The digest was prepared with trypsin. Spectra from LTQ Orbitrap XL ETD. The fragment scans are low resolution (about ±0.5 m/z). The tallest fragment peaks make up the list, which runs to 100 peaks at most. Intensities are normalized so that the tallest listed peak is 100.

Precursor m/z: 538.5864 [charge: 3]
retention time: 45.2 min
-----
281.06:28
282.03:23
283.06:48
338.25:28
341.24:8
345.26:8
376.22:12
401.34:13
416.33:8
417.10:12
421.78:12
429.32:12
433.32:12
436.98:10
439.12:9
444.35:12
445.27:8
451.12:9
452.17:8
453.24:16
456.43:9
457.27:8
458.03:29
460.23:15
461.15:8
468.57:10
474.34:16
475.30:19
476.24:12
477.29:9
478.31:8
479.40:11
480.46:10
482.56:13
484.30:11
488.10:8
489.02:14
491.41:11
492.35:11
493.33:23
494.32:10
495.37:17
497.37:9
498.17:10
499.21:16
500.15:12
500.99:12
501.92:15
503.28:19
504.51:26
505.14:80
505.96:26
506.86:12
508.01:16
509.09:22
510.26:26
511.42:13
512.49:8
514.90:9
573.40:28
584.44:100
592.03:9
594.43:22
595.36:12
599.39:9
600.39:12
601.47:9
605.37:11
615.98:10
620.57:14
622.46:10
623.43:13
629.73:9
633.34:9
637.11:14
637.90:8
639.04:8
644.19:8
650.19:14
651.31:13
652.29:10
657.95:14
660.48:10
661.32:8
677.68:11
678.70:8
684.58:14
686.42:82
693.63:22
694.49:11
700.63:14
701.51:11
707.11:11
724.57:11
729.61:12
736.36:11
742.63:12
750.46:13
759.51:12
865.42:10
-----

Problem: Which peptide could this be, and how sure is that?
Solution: {"EIGFDDGEKGLDYR": "99%"}

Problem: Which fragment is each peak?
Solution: 338.25: y2 | 453.24: y3 | 584.44: y10++ | 623.43: y5 | 657.95: y11++ | 686.42: y12++

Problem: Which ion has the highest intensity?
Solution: At m/z 584.44 the ion is y10++, which denotes the last 10 residues (DDGEKGLDYR), charge 2+.